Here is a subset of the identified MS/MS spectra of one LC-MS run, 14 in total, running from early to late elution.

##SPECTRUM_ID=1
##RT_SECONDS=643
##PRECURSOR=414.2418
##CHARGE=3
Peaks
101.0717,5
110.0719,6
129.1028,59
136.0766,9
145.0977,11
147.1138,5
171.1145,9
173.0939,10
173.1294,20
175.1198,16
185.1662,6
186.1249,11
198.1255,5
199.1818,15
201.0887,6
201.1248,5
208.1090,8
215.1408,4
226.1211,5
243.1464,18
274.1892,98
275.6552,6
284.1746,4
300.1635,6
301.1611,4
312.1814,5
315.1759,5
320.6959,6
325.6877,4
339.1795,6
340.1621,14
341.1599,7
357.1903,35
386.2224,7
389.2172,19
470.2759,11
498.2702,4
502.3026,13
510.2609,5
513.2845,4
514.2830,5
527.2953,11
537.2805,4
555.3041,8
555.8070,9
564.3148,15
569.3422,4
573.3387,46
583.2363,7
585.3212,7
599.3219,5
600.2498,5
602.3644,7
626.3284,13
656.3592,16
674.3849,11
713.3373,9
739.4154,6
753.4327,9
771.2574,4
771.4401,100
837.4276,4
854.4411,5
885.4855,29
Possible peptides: {"IGGKNPTAIDVR": "confident, 99%"}
Modifications: none
Calculated mass: 1239.6935 Da
Order not shown by the fragments: G3-K4
Peak identities:
145.0977 TA-CO internal
171.1145 b_2
173.0939 TA internal
175.1198 y_1
186.1249 GK internal
243.1464 KN internal
274.1892 y_2
275.6552 b_6-NH3++
325.6877 b_7-H2O++
357.1903 GGKN internal
386.2224 y_7++
389.2172 y_3
470.2759 b_5
502.3026 y_4
527.2953 y_10-NH3++
555.8070 y_11-NH3++
564.3148 y_11++
573.3387 y_5
674.3849 y_6
739.4154 b_8
753.4327 y_7-H2O
771.4401 y_7
885.4855 y_8

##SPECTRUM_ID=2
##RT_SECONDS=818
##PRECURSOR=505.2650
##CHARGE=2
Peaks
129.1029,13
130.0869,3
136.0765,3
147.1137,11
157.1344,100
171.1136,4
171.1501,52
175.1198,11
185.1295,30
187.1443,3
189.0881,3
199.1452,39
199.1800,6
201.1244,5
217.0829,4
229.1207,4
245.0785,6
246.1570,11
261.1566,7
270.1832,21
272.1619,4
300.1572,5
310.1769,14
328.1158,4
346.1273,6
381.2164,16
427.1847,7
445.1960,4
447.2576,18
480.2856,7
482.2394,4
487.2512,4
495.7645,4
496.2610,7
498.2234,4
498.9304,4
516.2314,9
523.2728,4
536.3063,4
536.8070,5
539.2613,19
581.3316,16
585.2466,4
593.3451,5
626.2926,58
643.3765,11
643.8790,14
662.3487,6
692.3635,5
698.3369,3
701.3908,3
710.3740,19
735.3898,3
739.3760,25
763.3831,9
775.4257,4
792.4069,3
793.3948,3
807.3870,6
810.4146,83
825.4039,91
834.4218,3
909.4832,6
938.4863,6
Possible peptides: {"ALDETVAYK": "confident, 99%"}
Modifications: none
Calculated mass: 1008.5128 Da
Order not shown by the fragments: none
Peak identities:
129.1029 y_1-H2O
130.0869 y_1-NH3
136.0765 imm Y
147.1137 y_1
157.1344 a_2
185.1295 b_2
272.1619 a_3
300.1572 b_3
310.1769 y_2
328.1158 DET-H2O internal
346.1273 DET internal
381.2164 y_3
445.1960 DETV internal
480.2856 y_4
496.2610 precursor-H2O++
581.3316 y_5
692.3635 y_6-H2O
710.3740 y_6
807.3870 y_7-H2O
825.4039 y_7
938.4863 y_8
Probably mixed in: VVALSGGYSR, charge 2, m/z 504.78; its peaks: y_1 175.1198, b_2 199.1452, b_3 270.1832, y_4 482.2394, y_5 539.2613, y_6 626.2926, y_7 739.3760, y_8 810.4146, y_9 909.4832

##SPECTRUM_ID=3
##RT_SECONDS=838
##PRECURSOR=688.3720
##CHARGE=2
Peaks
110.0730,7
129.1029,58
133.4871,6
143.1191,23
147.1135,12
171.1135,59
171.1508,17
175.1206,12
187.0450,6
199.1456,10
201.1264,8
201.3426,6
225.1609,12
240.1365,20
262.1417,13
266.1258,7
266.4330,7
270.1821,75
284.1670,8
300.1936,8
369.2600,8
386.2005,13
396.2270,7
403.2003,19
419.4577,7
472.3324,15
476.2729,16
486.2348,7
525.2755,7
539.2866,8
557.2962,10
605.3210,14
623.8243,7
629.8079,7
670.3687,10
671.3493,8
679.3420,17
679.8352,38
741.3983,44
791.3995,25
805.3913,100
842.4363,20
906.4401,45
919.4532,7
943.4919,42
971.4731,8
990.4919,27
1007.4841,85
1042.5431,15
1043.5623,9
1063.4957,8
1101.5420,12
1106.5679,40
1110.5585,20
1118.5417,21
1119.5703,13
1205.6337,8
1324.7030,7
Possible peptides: {"AVVVTTPEM(+15.99)SAVR": "confident, 99%"}
Modifications: oxidation on M9
Calculated mass: 1374.7177 Da
Order not shown by the fragments: A1-V2, P7-V12
Peak identities:
143.1191 a_2
171.1135 b_2
171.1508 VV-CO internal
175.1206 y_1
199.1456 VV internal
201.1264 VT internal
270.1821 b_3
300.1936 VVT internal
403.2003 y_7++
741.3983 y_7-CH4SO
805.3913 y_7
842.4363 y_8-CH4SO
906.4401 y_8
943.4919 y_9-CH4SO
1007.4841 y_9
1106.5679 y_10
1205.6337 y_11

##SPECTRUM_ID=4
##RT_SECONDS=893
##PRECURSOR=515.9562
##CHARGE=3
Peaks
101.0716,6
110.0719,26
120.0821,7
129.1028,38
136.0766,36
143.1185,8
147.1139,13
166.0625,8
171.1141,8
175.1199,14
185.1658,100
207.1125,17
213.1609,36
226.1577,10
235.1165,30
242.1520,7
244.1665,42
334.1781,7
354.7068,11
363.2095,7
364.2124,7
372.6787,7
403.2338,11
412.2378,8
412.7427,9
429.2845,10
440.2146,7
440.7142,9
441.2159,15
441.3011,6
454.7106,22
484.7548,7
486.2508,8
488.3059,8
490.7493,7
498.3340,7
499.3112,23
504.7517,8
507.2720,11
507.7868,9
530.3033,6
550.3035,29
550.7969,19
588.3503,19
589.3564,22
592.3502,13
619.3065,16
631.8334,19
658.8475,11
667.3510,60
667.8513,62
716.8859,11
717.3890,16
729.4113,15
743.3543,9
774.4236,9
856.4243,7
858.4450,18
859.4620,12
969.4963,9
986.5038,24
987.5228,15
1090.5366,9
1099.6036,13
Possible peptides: {"IVAYIQEHYGKPK": "confident, 99%"}
Modifications: none
Calculated mass: 1544.8351 Da
Order not shown by the fragments: G10-K11
Peak identities:
101.0716 imm Q
110.0719 imm H
129.1028 y_1-H2O
136.0766 imm Y
143.1185 VA-CO internal
147.1139 y_1
171.1141 VA internal
185.1658 a_2
213.1609 b_2
226.1577 y_2-H2O
242.1520 IQ internal
244.1665 y_2
334.1781 VAY internal
429.2845 y_4
484.7548 y_8-H2O++
486.2508 HYGK internal
550.3035 y_9++
592.3502 y_5
631.8334 y_10++
658.8475 y_11-NH3++
667.3510 y_11++
667.8513 y_11++ iso1
716.8859 y_12++
717.3890 y_12++ iso1
729.4113 y_6
858.4450 y_7
969.4963 y_8-NH3
986.5038 y_8
1099.6036 y_9

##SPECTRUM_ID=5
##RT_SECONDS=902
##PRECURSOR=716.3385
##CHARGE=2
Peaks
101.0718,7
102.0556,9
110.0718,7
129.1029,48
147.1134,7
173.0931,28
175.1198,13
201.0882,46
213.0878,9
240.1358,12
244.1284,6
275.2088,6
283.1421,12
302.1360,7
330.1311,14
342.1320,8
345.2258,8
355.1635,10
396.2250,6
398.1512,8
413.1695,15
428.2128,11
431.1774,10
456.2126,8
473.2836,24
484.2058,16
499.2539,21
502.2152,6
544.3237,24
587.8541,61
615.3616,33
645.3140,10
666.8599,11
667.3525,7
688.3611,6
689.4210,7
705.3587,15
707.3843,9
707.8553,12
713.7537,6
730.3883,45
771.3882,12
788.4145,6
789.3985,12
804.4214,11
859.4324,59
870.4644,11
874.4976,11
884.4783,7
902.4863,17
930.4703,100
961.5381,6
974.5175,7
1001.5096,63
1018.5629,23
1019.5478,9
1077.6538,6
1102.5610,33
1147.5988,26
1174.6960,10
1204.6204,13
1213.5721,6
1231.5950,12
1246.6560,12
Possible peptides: {"AEETAAEDAAGAGLR": "fairly confident, 90%"}
Modifications: none
Calculated mass: 1430.6638 Da
Order not shown by the fragments: A1-E2, G11-A12, G13-L14
Peak identities:
102.0556 imm E
173.0931 a_2
175.1198 y_1
201.0882 b_2
244.1284 TAA internal
302.1360 a_3
330.1311 b_3
345.2258 y_3
413.1695 b_4-H2O
431.1774 b_4
473.2836 y_5
484.2058 b_5-H2O
502.2152 b_5
544.3237 y_6
615.3616 y_7
730.3883 y_8
859.4324 y_9
930.4703 y_10
1001.5096 y_11
1102.5610 y_12
1231.5950 y_13
Probably mixed in: VTKEETTIVEGSGQTAEIKK, charge 3, m/z 716.72; its peaks: y_1 147.1134, y_2 275.2088, y_6 689.4210, b_7 789.3985, b_8 902.4863, y_9 961.5381, y_10 1018.5629, y_11 1147.5988

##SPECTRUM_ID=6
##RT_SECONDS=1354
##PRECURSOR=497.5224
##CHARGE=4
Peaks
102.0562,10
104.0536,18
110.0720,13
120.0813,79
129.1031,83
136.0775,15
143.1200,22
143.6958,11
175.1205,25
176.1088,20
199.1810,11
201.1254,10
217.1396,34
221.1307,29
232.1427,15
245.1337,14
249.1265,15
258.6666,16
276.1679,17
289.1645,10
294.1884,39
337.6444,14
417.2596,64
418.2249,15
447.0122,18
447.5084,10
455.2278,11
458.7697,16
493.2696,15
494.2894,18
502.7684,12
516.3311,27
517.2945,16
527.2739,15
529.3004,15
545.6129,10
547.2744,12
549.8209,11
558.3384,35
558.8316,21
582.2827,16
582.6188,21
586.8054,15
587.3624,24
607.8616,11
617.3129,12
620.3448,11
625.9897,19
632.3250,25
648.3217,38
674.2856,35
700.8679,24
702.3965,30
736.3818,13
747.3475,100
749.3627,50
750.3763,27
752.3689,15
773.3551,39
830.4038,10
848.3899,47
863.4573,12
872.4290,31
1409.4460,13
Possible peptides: {"SDDREAVVKATLDAVNRK": "confident, 99%"}
Modifications: none
Calculated mass: 1986.0494 Da
Order not shown by the fragments: S1-D2, D3-A6, N16-K18
Peak identities:
102.0562 imm E
129.1031 y_1-H2O
258.6666 y_4++
294.1884 y_5++
337.6444 b_6++
417.2596 y_3
447.0122 y_16++++
458.7697 y_8++
493.2696 precursor-NH3++++
494.2894 y_9++
516.3311 y_4
527.2739 b_10-H2O++
549.8209 y_10-NH3++
558.3384 y_10++
586.8054 b_11++
587.3624 y_5
607.8616 y_11++
674.2856 b_6
700.8679 b_13++
702.3965 y_6
736.3818 b_14++
773.3551 b_7
872.4290 b_8

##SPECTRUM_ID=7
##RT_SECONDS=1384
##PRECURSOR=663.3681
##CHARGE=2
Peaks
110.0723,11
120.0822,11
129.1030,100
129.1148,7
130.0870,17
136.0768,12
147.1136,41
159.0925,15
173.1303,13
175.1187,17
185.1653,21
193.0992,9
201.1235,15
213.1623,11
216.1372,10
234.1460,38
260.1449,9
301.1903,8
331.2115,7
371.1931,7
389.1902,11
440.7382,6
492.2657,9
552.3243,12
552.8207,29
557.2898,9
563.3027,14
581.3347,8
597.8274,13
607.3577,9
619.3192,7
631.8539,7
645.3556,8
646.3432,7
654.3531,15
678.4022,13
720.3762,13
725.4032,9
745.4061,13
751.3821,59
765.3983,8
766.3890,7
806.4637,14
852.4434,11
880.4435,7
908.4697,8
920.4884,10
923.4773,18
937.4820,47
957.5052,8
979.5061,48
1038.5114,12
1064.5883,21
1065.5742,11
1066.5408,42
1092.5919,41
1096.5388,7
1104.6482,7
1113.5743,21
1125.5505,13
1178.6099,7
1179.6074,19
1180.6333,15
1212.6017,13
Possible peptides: {"LVNFRDYALSK": "confident, 99%"}
Modifications: none
Calculated mass: 1324.7139 Da
Order not shown by the fragments: L1-V2, N3-D6
Peak identities:
120.0822 imm F
129.1030 y_1-H2O
129.1148 imm R
130.0870 y_1-NH3
136.0768 imm Y
147.1136 y_1
185.1653 a_2
213.1623 b_2
216.1372 y_2-H2O
234.1460 y_2
557.2898 y_9++
581.3347 y_5
597.8274 y_10-H2O++
654.3531 precursor-H2O++
745.4061 b_6
908.4697 b_7
979.5061 b_8
1064.5883 a_9
1092.5919 b_9
1096.5388 y_9-NH3
1113.5743 y_9
1179.6074 b_10

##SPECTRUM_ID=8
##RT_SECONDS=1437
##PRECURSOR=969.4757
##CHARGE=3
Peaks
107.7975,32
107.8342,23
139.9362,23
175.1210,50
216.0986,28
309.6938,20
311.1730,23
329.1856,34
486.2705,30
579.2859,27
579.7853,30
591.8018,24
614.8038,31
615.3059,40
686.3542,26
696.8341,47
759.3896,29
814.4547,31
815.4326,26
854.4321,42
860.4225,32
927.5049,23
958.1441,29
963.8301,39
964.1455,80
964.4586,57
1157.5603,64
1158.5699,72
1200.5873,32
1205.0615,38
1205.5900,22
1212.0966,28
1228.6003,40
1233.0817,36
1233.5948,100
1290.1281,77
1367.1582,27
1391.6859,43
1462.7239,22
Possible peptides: {"GGTILGTTNRDNPFAYAGGGGDKAEPVDR": "fairly confident, 90%"}
Modifications: none
Calculated mass: 2905.3955 Da
Order not shown by the fragments: G1-T3, G6-N9, R10-N12, P13-F14, G18-D22, P26-D28
Peak identities:
175.1210 y_1
216.0986 b_3
311.1730 b_4-H2O
329.1856 b_4
486.2705 y_4
579.2859 y_12++
579.7853 y_12++ iso1
591.8018 b_12-H2O++
614.8038 y_13++
615.3059 y_5
686.3542 y_6
814.4547 y_7
815.4326 b_9
1157.5603 y_12
1158.5699 y_12 iso1
1200.5873 b_12
1228.6003 y_13
1233.0817 y_24++
1391.6859 y_14
1462.7239 y_15

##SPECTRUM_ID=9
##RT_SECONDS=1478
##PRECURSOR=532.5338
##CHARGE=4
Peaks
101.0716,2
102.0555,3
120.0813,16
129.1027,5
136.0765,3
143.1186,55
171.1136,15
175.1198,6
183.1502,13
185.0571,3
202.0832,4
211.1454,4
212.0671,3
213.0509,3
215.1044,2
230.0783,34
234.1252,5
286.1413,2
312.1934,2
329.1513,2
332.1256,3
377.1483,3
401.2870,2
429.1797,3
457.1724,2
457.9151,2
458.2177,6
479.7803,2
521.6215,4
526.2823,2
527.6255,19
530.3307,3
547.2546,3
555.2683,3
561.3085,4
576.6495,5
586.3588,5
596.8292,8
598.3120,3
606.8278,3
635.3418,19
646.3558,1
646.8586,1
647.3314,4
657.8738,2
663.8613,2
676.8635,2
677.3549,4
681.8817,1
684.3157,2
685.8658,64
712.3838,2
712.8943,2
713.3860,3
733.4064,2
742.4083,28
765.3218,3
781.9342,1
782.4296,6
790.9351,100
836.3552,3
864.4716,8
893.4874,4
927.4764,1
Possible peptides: {"AVDNFPITGYRPHEELIR": "confident, 99%"}
Modifications: none
Calculated mass: 2126.0909 Da
Order not shown by the fragments: A1-V2, Y10-R11, P12-E14
Peak identities:
102.0555 imm E
120.0813 imm F
136.0765 imm Y
143.1186 a_2
171.1136 b_2
175.1198 y_1
183.1502 PI-CO internal
202.0832 DN-CO internal
211.1454 PI internal
215.1044 VD internal
230.0783 DN internal
286.1413 b_3
312.1934 PIT internal
377.1483 DNF internal
401.2870 y_3
527.6255 y_13+++
530.3307 y_4
547.2546 b_5
576.6495 y_14+++
598.3120 y_9-NH3++
606.8278 y_9++
635.3418 y_10++
676.8635 y_11-H2O++
677.3549 y_11-NH3++
685.8658 y_11++
733.4064 y_12-H2O++
742.4083 y_12++
781.9342 y_13-H2O++
790.9351 y_13++
864.4716 y_14++
893.4874 y_7

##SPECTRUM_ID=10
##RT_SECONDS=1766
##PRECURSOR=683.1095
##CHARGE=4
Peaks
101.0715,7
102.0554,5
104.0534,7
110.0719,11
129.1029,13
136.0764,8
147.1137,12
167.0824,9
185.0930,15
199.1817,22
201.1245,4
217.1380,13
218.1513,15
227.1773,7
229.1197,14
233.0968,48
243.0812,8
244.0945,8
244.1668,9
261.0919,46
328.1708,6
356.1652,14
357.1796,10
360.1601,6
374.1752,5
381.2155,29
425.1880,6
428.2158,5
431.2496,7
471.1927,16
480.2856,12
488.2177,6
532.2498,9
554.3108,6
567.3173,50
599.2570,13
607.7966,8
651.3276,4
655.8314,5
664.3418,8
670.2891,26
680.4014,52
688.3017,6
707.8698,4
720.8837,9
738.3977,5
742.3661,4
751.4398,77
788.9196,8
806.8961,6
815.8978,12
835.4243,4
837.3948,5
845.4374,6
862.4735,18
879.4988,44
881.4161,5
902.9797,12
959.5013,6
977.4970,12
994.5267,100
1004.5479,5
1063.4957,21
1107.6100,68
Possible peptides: {"LIQGGETKEYLAHLIPEGGYNAMPK": "fairly confident, 90%"}
Modifications: none
Calculated mass: 2728.3894 Da
Order not shown by the fragments: Q3-H13, P16-E17, G18-M23
Peak identities:
101.0715 imm Q
102.0554 imm E
104.0534 imm M
110.0719 imm H
129.1029 y_1-H2O
136.0764 imm Y
147.1137 y_1
199.1817 a_2
227.1773 b_2
244.1668 y_2
532.2498 y_10++
720.8837 b_13++
837.3948 y_8
1063.4957 y_10

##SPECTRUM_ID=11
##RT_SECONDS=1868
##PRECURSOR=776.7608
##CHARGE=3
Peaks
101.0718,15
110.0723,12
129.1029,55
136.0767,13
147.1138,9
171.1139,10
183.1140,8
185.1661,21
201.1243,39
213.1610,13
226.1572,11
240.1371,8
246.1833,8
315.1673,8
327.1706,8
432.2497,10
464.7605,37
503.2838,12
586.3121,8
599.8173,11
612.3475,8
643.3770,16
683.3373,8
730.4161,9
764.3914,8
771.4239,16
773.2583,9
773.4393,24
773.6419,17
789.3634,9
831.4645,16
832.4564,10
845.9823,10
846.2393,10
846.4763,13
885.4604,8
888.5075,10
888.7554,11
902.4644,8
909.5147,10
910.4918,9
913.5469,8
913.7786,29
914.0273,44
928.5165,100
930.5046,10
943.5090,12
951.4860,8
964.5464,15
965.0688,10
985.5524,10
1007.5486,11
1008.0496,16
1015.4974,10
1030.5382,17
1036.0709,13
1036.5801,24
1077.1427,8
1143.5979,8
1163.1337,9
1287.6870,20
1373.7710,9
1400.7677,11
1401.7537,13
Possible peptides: {"SGIGPVTRFDVSALPTQVAGEVK": "confident, 98%"}
Modifications: none
Calculated mass: 2327.2485 Da
Order not shown by the fragments: S1-I3, P5-T7, R8-D10, V11-A13, Q17-V18, G20-E21
Peak identities:
101.0718 imm Q
129.1029 y_1-H2O
147.1138 y_1
240.1371 b_3-H2O
246.1833 y_2
315.1673 b_4
327.1706 PTQ internal
432.2497 y_4
464.7605 y_9++
503.2838 y_5
599.8173 b_12-H2O++
612.3475 b_7
730.4161 y_7
831.4645 y_8
928.5165 y_9
1007.5486 y_19++
1008.0496 y_19++ iso1
1030.5382 b_10
1036.0709 y_20++
1036.5801 y_20++ iso1
1287.6870 b_13
1400.7677 b_14

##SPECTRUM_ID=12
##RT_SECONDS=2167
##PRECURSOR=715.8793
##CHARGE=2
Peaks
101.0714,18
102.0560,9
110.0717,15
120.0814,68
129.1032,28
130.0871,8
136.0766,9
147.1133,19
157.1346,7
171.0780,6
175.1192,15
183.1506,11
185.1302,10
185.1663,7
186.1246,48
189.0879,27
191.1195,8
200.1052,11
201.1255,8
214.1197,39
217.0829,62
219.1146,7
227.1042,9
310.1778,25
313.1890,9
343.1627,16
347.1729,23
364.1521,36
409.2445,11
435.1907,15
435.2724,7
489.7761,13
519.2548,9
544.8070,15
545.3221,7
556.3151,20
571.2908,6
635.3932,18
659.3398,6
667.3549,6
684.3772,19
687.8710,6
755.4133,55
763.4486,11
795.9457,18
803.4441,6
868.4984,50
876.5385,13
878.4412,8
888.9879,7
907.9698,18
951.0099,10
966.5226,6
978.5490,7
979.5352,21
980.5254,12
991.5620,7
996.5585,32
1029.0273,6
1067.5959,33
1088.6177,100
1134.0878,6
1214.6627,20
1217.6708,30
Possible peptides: {"SEFAQLAQFVYK": "fairly confident, 90%"}
Modifications: none
Calculated mass: 1429.7242 Da
Order not shown by the fragments: S1-E2
Peak identities:
101.0714 imm Q
102.0560 imm E
120.0814 imm F
129.1032 y_1-H2O
130.0871 y_1-NH3
136.0766 imm Y
147.1133 y_1
157.1346 LA-CO internal
185.1302 LA internal
189.0879 a_2
191.1195 FA-CO internal
200.1052 AQ internal
217.0829 b_2
219.1146 FA internal
310.1778 y_2
313.1890 AQL internal
347.1729 FAQ internal
364.1521 b_3
409.2445 y_3
435.1907 b_4
556.3151 y_4
667.3549 y_5-NH3
684.3772 y_5
755.4133 y_6
868.4984 y_7
979.5352 y_8-NH3
996.5585 y_8
1067.5959 y_9
1214.6627 y_10
Probably mixed in: NVEPDLQSIFLR, charge 2, m/z 715.89; its peaks: y_1 175.1192, b_2 214.1197, b_3 343.1627, y_3 435.2724, y_5 635.3932, y_6 763.4486, y_7 876.5385, y_8 991.5620, y_9 1088.6177

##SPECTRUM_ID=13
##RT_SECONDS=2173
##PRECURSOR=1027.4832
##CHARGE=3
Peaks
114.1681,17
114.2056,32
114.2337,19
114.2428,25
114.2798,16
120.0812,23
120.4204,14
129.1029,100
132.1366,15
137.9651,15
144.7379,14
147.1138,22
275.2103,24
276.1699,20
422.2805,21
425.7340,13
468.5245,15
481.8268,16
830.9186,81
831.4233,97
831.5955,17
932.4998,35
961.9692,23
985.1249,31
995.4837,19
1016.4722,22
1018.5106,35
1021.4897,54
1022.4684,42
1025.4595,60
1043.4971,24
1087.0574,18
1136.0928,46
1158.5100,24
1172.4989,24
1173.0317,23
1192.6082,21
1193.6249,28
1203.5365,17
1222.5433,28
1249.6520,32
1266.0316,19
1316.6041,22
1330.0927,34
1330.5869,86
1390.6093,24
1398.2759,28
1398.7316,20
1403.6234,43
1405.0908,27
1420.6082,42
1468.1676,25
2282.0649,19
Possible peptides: {"ATSGNNRLGGDDFDQRVMDYMVSEFKK": "fairly confident, 90%"}
Modifications: none
Calculated mass: 3079.4128 Da
Order not shown by the fragments: A1-D11, F13-D14, Q15-D19, Y20-M21, V22-S23
Peak identities:
120.0812 imm F
129.1029 y_1-H2O
147.1138 y_1
275.2103 y_2
276.1699 y_4++
422.2805 y_3
425.7340 y_7-H2O++
830.9186 y_13++
831.4233 y_13++ iso1
961.9692 y_15++
1016.4722 b_19-H2O++
1021.4897 precursor-H2O+++
1025.4595 b_19++
1043.4971 b_11
1158.5100 b_12
1172.4989 b_21++
1316.6041 y_22-H2O++
1330.0927 b_24++
1330.5869 b_24++ iso1
1403.6234 b_25++
1420.6082 b_14

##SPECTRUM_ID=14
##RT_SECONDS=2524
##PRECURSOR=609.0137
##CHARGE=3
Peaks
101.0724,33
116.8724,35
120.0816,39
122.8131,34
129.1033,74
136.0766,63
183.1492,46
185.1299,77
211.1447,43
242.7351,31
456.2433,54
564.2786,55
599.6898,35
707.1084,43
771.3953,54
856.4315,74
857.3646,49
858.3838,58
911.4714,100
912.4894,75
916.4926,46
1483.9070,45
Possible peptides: {"LAVEFGLALPLHPEYR": "fairly confident, 90%"}
Modifications: none
Calculated mass: 1823.9934 Da
Order not shown by the fragments: L1-A2, E4-L9, P10-H12, P13-R16
Peak identities:
120.0816 imm F
136.0766 imm Y
185.1299 b_2
456.2433 y_7++
564.2786 y_4
771.3953 y_13++
911.4714 y_7

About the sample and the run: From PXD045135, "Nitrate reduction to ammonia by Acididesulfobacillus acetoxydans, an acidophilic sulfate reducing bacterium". The sample was prepared from Acididesulfobacillus acetoxydans. Conditions of this sample: strain: DSM 29876; material: cells; medium: anoxic basal medium with glycerol and yeast extract; time: mid-exponential phase; treatment: nitrate as electron acceptor (20 mM nitrate). Proteolytic enzyme: trypsin. Measured on Orbitrap Exploris 480 (HCD).